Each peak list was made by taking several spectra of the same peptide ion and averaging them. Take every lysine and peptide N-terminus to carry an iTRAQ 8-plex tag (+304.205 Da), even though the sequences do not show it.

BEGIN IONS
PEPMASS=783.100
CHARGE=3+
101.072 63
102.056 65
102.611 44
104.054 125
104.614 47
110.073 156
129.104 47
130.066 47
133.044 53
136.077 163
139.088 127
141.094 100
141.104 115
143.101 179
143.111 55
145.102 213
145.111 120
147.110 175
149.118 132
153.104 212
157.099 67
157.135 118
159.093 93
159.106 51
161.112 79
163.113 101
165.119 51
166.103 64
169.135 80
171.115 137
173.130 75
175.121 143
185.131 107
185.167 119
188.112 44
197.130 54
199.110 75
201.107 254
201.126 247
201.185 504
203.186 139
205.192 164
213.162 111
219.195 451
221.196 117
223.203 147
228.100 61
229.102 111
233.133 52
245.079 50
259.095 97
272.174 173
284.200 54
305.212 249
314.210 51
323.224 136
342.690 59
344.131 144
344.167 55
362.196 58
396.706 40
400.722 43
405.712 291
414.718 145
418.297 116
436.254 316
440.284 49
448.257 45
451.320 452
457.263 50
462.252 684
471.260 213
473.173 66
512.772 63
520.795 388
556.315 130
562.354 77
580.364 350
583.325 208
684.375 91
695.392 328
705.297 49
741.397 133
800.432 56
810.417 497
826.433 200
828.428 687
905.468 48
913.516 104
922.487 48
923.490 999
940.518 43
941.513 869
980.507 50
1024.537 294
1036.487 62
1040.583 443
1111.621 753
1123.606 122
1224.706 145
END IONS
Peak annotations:
mz,ion
451.320,y1
580.364,y2
695.392,y3
826.433,y4
923.490,y5
462.252,y5^2
1024.537,y6
512.772,y6^2
1123.606,y7
436.254,b1
583.325,b2
684.375,b3
741.397,b4
828.428,b5
941.513,b6
1040.583,b7
1111.621,b8
1224.706,b9
562.354,y2-H2O
810.417,b5-H2O
800.432,a5
913.516,a6
157.135,internal-AI-CO
171.115,internal-VA
173.130,internal-SI-CO
185.131,internal-AI
185.167,internal-IV-CO
199.110,internal-TP
201.107,internal-PM-CO
201.126,internal-SI
213.162,internal-IV
229.102,internal-PM
245.079,internal-DE
284.200,internal-IVA
314.210,internal-IVT
344.131,internal-PMD
473.173,internal-PMDE
102.056,imm E
104.054,imm M
305.212,cleaved tag
Proposed sequence: MFTGSIVAIVTPMDEK
Probability correct: 0.99
Other possibilities: none in contention
PTMs: only the fixed ones
Molecular formula: C91[13C]14H175N23[15N]2O30S2
Monoisotopic mass: 2346.2789 Da
Bonds covered: 15 of 15

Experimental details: Organism(s): Escherichia coli. Spectra were acquired by HCD fragmentation.